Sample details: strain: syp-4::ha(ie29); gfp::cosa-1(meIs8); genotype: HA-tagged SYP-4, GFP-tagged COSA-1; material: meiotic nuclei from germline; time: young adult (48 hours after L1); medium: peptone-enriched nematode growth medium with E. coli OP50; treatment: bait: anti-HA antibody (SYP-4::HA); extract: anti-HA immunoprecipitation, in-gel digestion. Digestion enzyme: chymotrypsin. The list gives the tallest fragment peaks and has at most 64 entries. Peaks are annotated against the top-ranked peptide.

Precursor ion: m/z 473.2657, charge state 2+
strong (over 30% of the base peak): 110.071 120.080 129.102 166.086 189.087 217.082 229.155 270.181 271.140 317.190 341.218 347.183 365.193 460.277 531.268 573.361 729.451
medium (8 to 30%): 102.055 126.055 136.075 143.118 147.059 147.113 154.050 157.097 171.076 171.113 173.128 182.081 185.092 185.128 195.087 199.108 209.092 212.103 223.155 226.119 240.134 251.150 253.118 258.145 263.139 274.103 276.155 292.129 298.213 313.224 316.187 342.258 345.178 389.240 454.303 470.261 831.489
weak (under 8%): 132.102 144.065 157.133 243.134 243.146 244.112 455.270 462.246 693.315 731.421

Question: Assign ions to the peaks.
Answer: 102.055: imm E | 129.102: y1-H2O | 147.113: y1 | 189.087: a2 | 217.082: b2 | 258.145: y2-H2O | 270.181: internal GVI | 274.103: b3 | 276.155: y2 | 298.213: internal IAI | 341.218: internal GVIA | 389.240: y3 | 460.277: y4 | 573.361: y5 | 729.451: y7

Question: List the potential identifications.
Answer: {"SEGVIAIEK": "99%"}

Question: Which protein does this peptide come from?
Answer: DNA-directed RNA polymerases I and III subunit RPAC1 (rpac-40, Q9UAY9), residues 279 to 287.

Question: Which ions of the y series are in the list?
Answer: y1, y2, y3, y4, y5 and y7.

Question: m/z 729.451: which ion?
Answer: m/z 729.451 is due to y7, that is, the last 7 residues (GVIAIEK), charge 1+.